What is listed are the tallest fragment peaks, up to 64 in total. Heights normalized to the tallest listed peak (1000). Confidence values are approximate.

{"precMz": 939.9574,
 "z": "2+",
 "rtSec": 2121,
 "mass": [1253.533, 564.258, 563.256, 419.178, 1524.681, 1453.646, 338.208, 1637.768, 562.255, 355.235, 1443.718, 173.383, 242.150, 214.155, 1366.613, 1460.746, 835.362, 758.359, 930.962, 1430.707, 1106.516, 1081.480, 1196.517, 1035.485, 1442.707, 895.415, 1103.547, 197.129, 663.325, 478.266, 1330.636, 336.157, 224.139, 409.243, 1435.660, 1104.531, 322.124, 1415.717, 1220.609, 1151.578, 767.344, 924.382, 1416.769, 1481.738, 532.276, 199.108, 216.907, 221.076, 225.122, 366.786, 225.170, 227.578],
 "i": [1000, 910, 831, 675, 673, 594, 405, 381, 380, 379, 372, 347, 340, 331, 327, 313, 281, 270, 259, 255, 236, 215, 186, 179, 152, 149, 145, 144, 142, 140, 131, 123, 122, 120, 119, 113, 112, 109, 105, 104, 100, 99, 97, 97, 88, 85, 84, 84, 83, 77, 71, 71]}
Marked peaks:
internal PT	199.108
a2	214.155
y2	221.076
b2-H2O	224.139
b2-NH3	225.122
b2	242.150
y3	322.124
b3-NH3	338.208
b3	355.235
b4-NH3	409.243
y4	419.178
y7	758.359
y8	895.415
prec-H2O++	930.962
y10	1081.480
b11-H2O	1103.547
b11-NH3	1104.531
y11	1196.517
y12	1253.533
b13-NH3	1330.636
y13	1366.613
b14-NH3	1443.718
y14	1453.646
b14	1460.746
y15	1524.681
y16	1637.768
Likeliest peptide: QLLASLGDADHPELPTSD
Confidence in the match: 0.99
Other possibilities: none in contention
Mass error: -0.2 ppm
Bond coverage: 12 of 17
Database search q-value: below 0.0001
Source protein: Bacterial membrane flanked domain protein (FEAC_25270, A0A0D8FR65)
Residues: 165-182
Termini: one end was not made by the enzyme

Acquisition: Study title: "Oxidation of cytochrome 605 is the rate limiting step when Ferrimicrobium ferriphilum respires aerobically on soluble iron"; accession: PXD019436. The sample analysed here came from Ferrimicrobium acidiphilum DSM 19497. Experimental condition: strain: DSM 19497; material: cells. The sample was digested using trypsin. The instrument in this experiment was Orbitrap Fusion; ions were fragmented by HCD.